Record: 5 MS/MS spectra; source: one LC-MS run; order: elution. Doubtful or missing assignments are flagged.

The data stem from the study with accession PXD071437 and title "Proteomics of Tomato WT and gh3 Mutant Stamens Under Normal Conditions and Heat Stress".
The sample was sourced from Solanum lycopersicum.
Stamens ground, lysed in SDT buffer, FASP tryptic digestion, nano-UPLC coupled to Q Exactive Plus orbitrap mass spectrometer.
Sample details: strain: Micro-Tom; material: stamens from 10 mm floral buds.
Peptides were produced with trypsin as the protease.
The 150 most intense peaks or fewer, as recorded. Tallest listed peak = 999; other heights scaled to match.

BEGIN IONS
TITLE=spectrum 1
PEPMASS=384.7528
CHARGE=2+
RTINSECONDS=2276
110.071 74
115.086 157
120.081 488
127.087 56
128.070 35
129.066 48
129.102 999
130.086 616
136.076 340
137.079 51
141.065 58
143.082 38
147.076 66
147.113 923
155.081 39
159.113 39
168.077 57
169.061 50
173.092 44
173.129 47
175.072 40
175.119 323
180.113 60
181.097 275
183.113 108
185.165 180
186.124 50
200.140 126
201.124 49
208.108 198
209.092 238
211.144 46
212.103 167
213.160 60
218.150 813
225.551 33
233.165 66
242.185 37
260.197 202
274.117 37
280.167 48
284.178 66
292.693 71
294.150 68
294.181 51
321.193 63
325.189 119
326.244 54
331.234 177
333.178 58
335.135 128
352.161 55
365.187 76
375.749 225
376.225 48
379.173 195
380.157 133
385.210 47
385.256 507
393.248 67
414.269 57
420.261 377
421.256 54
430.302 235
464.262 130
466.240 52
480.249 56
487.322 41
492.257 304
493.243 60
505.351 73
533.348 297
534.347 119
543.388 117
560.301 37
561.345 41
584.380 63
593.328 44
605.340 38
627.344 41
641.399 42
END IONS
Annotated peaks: 147.113 -> y1 | 218.150 -> y2 | 331.234 -> y3 | 430.302 -> y4 | 543.388 -> y5 | 129.102 -> y1-H2O | 130.086 -> y1-NH3 | 200.140 -> y2-H2O | 201.124 -> y2-NH3 | 208.108 -> b2-H2O | 209.092 -> b2-NH3 | 321.193 -> b3-H2O | 420.261 -> b4-H2O | 533.348 -> b5-H2O | 375.749 -> precursor-H2O++ | 326.244 -> internal IVI | 534.347 -> b5-H2O 13C
Call: QPIVIAK 0.95
Share of listed intensity explained: 47%
Backbone bonds with an ion: 5 of 6
Source protein: Thioredoxin domain-containing protein (A0A3Q7IT96)
Measured neutral mass: 767.491 Da

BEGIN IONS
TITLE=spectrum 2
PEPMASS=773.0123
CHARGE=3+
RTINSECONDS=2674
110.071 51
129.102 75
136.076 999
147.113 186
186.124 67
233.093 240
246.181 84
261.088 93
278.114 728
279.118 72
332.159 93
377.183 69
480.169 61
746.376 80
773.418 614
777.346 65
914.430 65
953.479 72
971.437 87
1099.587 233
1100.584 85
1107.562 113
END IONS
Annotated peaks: 147.113 -> y1 | 246.181 -> y2 | 1099.587 -> y11 | 278.114 -> b2 | 377.183 -> b3 | 129.102 -> y1-H2O | 261.088 -> b2-NH3 | 110.071 -> immonium H | 136.076 -> immonium Y | 279.118 -> b2 13C | 1100.584 -> y11 13C
Call: YNVDSGTSM(ox)SC(cam)PHAAAATAYVK 0.60
Measured neutral mass: 2316.015 Da

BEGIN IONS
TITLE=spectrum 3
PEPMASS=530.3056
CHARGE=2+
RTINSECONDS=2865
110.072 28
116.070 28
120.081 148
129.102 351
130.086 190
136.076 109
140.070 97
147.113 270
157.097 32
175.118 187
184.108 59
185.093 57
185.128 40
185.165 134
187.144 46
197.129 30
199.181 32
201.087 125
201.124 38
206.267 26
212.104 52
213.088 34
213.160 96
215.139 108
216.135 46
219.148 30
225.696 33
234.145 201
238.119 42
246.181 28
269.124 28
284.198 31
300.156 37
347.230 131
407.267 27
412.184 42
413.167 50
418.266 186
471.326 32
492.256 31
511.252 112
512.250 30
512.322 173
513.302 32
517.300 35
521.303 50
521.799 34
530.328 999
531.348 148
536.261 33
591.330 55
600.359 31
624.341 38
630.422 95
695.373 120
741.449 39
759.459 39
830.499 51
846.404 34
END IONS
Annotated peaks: 147.113 -> y1 | 234.145 -> y2 | 347.230 -> y3 | 418.266 -> y4 | 630.422 -> y6 | 759.459 -> y7 | 830.499 -> y8 | 129.102 -> y1-H2O | 130.086 -> y1-NH3 | 216.135 -> y2-H2O | 741.449 -> y7-H2O | 212.104 -> b2-H2O | 213.088 -> b2-NH3 | 412.184 -> b4-H2O | 413.167 -> b4-NH3 | 511.252 -> b5-H2O | 624.341 -> b6-H2O | 695.373 -> b7-H2O | 521.303 -> precursor-H2O++ | 185.128 -> internal IA | 185.165 -> internal VI-CO | 201.087 -> internal AE | 201.124 -> internal LS | 213.160 -> internal VI | 284.198 -> internal VIA | 300.156 -> internal AEV | 512.250 -> b5-H2O 13C
Call: QTAEVIALSK 0.99
Share of listed intensity explained: 48%
Backbone bonds with an ion: 7 of 9
Source protein: acyl-CoA hydrolase (LOC101252120, A0A3Q7ELT7)
Measured neutral mass: 1058.597 Da

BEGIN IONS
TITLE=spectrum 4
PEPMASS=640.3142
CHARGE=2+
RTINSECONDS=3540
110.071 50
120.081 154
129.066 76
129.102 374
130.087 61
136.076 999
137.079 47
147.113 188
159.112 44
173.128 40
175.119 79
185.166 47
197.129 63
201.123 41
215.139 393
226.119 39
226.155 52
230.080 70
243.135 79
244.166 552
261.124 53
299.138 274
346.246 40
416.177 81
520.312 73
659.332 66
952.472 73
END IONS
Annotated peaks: -
Call: unidentified
Measured neutral mass: 1278.614 Da

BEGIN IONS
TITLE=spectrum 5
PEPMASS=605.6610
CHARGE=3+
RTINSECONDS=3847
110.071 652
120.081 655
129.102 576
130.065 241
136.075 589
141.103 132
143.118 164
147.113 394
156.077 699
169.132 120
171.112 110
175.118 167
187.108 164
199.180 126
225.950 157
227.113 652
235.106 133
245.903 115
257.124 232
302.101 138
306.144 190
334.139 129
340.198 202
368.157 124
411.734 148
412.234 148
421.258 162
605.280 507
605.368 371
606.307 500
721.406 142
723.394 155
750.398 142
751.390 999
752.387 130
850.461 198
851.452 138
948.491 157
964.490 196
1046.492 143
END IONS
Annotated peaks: -
Call: no reliable match
Measured neutral mass: 1813.961 Da